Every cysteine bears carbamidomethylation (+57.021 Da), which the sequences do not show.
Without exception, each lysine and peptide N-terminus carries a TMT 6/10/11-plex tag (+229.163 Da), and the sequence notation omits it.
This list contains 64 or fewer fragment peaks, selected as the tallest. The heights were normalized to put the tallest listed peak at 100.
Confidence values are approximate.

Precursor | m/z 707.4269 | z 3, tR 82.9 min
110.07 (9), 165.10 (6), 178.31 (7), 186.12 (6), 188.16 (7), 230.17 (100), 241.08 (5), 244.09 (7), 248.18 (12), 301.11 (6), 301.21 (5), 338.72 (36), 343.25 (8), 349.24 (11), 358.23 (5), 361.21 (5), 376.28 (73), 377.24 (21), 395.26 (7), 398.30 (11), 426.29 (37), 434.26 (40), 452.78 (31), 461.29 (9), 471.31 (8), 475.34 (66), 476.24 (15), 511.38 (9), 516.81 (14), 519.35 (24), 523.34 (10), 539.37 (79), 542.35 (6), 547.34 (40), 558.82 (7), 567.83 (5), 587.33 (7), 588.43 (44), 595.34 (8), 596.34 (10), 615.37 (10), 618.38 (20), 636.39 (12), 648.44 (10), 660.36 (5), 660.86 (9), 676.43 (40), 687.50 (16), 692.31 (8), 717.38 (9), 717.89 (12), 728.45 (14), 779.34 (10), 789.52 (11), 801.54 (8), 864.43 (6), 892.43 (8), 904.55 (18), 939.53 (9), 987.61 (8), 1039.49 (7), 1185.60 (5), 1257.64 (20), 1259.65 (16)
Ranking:
#1 PVIHIDQTGENVIVK, 0.90
Modifications: only the fixed ones; Molecular formula: C90[13C]8H164N22[15N]2O27; Monoisotopic mass: 2119.2407 Da; Precursor error: +8.6 ppm; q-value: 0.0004; Protein match: Amine oxidase [flavin-containing] B (Maob, Q8BW75); Measured neutral mass: 2119.259 Da
Identified fragments: 110.07 -> immonium H | 230.17 -> intact tag | 244.09 -> int DQ | 301.11 -> int GEN | 338.72 -> b4^2 | 376.28 -> y1 | 395.26 -> b5^2 | 398.30 -> a2 | 426.29 -> b2 | 452.78 -> b6^2 | 475.34 -> y2 | 511.38 -> a3 | 516.81 -> b7^2 | 539.37 -> b3 | 587.33 -> b9-NH3^2 | 588.43 -> y3 | 648.44 -> a4 | 660.36 -> b10^2 | 676.43 -> b4 | 687.50 -> y4 | 717.38 -> b11^2 | 717.89 -> b11^2 iso1 | 789.52 -> b5 | 801.54 -> y5 | 904.55 -> b6 | 987.61 -> y7

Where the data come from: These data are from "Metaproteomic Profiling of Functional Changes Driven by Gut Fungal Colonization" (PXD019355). Organism of origin: Mus musculus. Recorded for this sample: material: jejunal tissue. Proteins were subjected to digestion with trypsin. The spectra come from Orbitrap Fusion Lumos, and fragmentation was by HCD.